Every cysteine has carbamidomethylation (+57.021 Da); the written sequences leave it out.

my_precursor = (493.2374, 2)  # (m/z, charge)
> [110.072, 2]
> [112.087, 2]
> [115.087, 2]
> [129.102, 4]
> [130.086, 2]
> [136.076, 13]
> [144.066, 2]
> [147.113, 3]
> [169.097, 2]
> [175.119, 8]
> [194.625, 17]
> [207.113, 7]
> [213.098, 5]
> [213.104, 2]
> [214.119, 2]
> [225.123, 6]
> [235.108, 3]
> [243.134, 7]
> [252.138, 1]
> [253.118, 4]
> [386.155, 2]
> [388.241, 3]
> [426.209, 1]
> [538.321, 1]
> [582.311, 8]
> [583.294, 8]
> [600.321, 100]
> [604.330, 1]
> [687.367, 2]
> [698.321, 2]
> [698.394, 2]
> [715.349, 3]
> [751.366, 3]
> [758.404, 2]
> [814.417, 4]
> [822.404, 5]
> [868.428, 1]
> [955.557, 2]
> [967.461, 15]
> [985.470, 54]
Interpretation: (ac)-EVDPDGRR
Confidence: fairly confident, 85%
Other possibilities: anything else - doubtful, 15%
Elemental formula: C39H64N14O16; Precursor mass error: -2.3 ppm; Bond coverage: 6 of 7; Source protein: Dynamin-1-like protein (DNM1L, O00429); Species: Homo sapiens
Peak assignments: {"R-NH3 immonium": 112.087, "a1": 144.066, "y1": 175.119, "a2": 243.134, "y4^2": 252.138, "b2-H2O": 253.118, "b3": 386.155, "y3": 388.241, "int. PDGR": 426.209, "y5-H2O": 582.311, "y5-NH3": 583.294, "y5": 600.321, "y6-NH3": 698.321, "y6": 715.349, "y7": 814.417, "prec": 985.470}

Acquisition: Derived from Homo sapiens. Recorded for this sample: strain: HEK293; material: cell lysate pull-down (bound fraction); extract: nanotrap immunoprecipitation. Digest: trypsin. Data were collected on Q Exactive HF. Peaks come from MaxQuant's processed lists, in which most multiply charged fragments are given as 1+.